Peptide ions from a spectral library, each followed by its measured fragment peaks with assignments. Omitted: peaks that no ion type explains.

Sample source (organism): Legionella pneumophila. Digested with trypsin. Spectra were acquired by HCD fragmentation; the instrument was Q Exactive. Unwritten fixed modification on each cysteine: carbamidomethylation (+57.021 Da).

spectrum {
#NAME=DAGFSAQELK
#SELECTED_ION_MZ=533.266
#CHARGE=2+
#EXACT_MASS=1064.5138
    [879.4589 58] "y8"
    [822.4380 17] "y7"
    [675.3687 88] "y6"
    [588.3366 23] "y5"
    [517.2993 7] "y4"
    [500.2714 6] "y4-NH3"
    [416.1781 11] "SAQE internal"
    [389.2401 7] "y3"
    [371.2295 7] "y3-H2O"
    [371.1928 4] "QEL internal"
    [363.1671 9] "AGFS internal"
    [292.1294 4] "GFS internal"
    [287.1353 6] "SAQ internal"
    [260.1973 13] "y2"
    [258.1088 5] "QE internal"
    [244.0932 48] "b3"
    [235.1083 7] "FS internal"
    [207.1131 5] "FS-CO internal"
    [205.0978 6] "GF internal"
    [200.1033 4] "AQ internal"
    [187.0717 65] "b2"
    [177.1026 31] "GF-CO internal"
    [159.0768 100] "a2"
    [147.1131 13] "y1"
    [130.0867 5] "y1-NH3"
    [129.1026 8] "y1-H2O"
    [120.0813 76] "imm F"
    [102.0556 10] "imm E"
    [101.0716 4] "imm Q"
}
Probability correct: 99%

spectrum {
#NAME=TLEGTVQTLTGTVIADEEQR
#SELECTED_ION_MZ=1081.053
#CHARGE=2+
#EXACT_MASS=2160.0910
    [1659.8516 11] "y15"
    [1560.7864 38] "y14"
    [1543.7661 17] "y14-NH3"
    [1542.7770 10] "y14-H2O"
    [1432.7273 48] "y13"
    [1331.6791 41] "y12"
    [1218.5958 100] "y11"
    [1200.5839 6] "y11-H2O"
    [1117.5481 82] "y10"
    [1060.5272 21] "y9"
    [959.4796 26] "y8"
    [925.4986 10] "b9-H2O"
    [860.4103 51] "y7"
    [830.4257 8] "b8"
    [812.4149 15] "b8-H2O"
    [747.3266 54] "y6"
    [729.3771 9] "b7"
    [711.3669 14] "b7-H2O"
    [676.2897 24] "y5"
    [601.3186 12] "b6"
    [583.3082 35] "b6-H2O"
    [561.2627 35] "y4"
    [502.2502 13] "b5"
    [484.2399 32] "b5-H2O"
    [432.2200 12] "y3"
    [383.1922 7] "b4-H2O"
    [371.2281 6] "GTVI internal"
    [344.1814 10] "b3"
    [303.1771 23] "y2"
    [288.1187 8] "EGT internal"
    [270.1083 12] "EGT-H2O internal"
    [243.1338 10] "LE internal"
    [230.1133 7] "QT internal"
    [228.1341 10] "VQ internal"
    [215.1390 28] "b2"
    [201.1233 8] "TV internal"
    [197.1284 9] "b2-H2O"
    [187.1441 31] "a2"
    [175.1189 17] "y1"
    [101.0714 7] "imm Q"
}
Probability correct: 99%

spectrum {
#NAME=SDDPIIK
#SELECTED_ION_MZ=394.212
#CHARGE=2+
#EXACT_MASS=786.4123
    [700.3873 24] "y6"
    [585.3602 38] "y5"
    [567.3505 4] "y5-H2O"
    [528.2299 7] "b5"
    [470.3335 100] "y4"
    [441.1974 8] "DDPI internal"
    [439.2546 7] "DPII internal"
    [415.1458 10] "b4"
    [397.1352 8] "b4-H2O"
    [373.2801 6] "y3"
    [328.1132 4] "DDP internal"
    [326.1707 24] "DPI internal"
    [324.2279 9] "PII internal"
    [318.0929 14] "b3"
    [300.0822 5] "b3-H2O"
    [260.1966 43] "y2"
    [242.1859 6] "y2-H2O"
    [235.6701 4] "y4++"
    [213.0869 4] "DP internal"
    [211.1440 23] "PI internal"
    [203.0661 54] "b2"
    [183.1491 11] "PI-CO internal"
    [175.0713 50] "a2"
    [147.1127 45] "y1"
    [130.0863 24] "y1-NH3"
    [129.1023 23] "y1-H2O"
}
Probability correct: 90%

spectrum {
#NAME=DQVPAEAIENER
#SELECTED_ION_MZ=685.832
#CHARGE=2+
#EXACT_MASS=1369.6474
    [1127.5692 5] "y10"
    [1028.5004 96] "y9"
    [1011.4741 2] "y9-NH3"
    [931.4478 9] "y8"
    [860.4106 10] "y7"
    [731.3682 10] "y6"
    [660.3311 6] "y5"
    [564.2882 2] "y10++"
    [547.2467 6] "y4"
    [514.7538 20] "y9++"
    [482.2607 1] "PAEAI internal"
    [440.2138 6] "b4"
    [422.2028 2] "b4-H2O"
    [418.2039 4] "y3"
    [412.2186 2] "a4"
    [369.1765 6] "PAEA internal"
    [343.1609 11] "b3"
    [326.1346 1] "b3-NH3"
    [298.1395 6] "PAE internal"
    [244.0927 100] "b2"
    [227.0661 9] "b2-NH3"
    [226.0821 6] "b2-H2O"
    [216.0978 4] "a2"
    [185.1284 3] "AI internal"
    [175.1189 4] "y1"
    [169.0971 7] "PA internal"
    [157.1335 1] "AI-CO internal"
    [141.1022 4] "PA-CO internal"
    [101.0713 1] "imm Q"
}
Probability correct: 99%